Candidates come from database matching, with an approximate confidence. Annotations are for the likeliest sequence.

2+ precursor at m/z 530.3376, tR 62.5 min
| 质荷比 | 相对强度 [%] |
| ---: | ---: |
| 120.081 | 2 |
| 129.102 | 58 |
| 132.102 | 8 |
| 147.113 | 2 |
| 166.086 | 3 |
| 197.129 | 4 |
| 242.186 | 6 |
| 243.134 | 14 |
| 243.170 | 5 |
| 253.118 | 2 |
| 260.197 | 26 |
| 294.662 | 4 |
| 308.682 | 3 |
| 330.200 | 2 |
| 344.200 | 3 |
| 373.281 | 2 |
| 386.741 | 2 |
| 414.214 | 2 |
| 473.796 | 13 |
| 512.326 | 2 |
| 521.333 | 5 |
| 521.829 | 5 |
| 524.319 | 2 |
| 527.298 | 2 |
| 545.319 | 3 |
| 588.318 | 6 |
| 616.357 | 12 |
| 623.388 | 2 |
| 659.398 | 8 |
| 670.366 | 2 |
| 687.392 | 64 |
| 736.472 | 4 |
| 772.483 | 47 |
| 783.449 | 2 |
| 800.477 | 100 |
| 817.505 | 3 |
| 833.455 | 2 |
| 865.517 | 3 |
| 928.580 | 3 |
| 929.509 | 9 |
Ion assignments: [(800.477, "b7"), (687.392, "b6"), (772.483, "a7"), (260.197, "y2"), (616.357, "b5"), (659.398, "a6"), (132.102, "y1"), (242.186, "y2-H2O"), (243.170, "y2-NH3"), (521.829, "p-NH3^2+"), (521.333, "p-H2O^2+"), (545.319, "b4"), (344.200, "b6^2+"), (928.580, "b8"), (308.682, "b5^2+"), (120.081, "imm. F"), (670.366, "b6-NH3"), (783.449, "b7-NH3"), (373.281, "y3")]
Best match: FQRLAALKL (80%); else RQFIAAIKL (10%)
Another sequence also explains some of the peaks.

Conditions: This one is from Homo sapiens. Sample details: extract: HLA-I bound peptides (immunoprecipitation). Data were acquired on peptides that had not been treated with a protease. These are HCD spectra acquired on Orbitrap Fusion Lumos.